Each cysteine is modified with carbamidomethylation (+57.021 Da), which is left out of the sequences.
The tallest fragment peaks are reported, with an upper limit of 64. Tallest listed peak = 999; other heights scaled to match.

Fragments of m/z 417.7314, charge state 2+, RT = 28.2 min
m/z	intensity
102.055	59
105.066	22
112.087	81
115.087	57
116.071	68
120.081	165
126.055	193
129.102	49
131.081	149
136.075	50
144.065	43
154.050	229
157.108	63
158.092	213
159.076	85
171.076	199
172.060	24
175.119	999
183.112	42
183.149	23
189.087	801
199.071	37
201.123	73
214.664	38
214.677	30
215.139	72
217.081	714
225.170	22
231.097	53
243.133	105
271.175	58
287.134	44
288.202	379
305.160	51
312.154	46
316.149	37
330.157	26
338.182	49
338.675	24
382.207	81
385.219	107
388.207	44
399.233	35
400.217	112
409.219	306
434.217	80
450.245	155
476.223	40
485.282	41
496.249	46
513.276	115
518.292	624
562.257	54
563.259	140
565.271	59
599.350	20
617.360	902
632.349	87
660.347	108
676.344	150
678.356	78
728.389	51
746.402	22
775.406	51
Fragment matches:
ion	m/z
y1	175.119
y4	450.245
y5	565.271
y6	678.356
b3	385.219
b5	513.276
b6	660.347
y1-H2O	157.108
y1-NH3	158.092
y2-NH3	305.160
b5-NH3	496.249
a5	485.282
a6	632.349
p-NH3^2	409.219
R-NH3 immonium	112.087
F immonium	120.081
Best match: RLDGAFR
Assignment confidence: 99%
Other candidates: nothing close
Modifications: none; Theoretical neutral mass: 833.4508 Da; Mass error: -3.0 ppm; Intensity explained: 30%; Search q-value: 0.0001; Protein match: YTH domain-containing family protein 1 (Ythdf1, P59326); Position in protein: 420-426; Taxon: Mus musculus

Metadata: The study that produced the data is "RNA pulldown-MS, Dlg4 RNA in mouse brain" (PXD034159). Taxonomy: Mus musculus. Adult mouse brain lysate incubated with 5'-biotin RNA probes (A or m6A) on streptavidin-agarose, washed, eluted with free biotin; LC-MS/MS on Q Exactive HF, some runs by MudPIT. Conditions of this sample: material: brain lysate; extract: RNA pulldown eluate (biotin elution). Cleaved with trypsin. Instrument used: Q Exactive HF.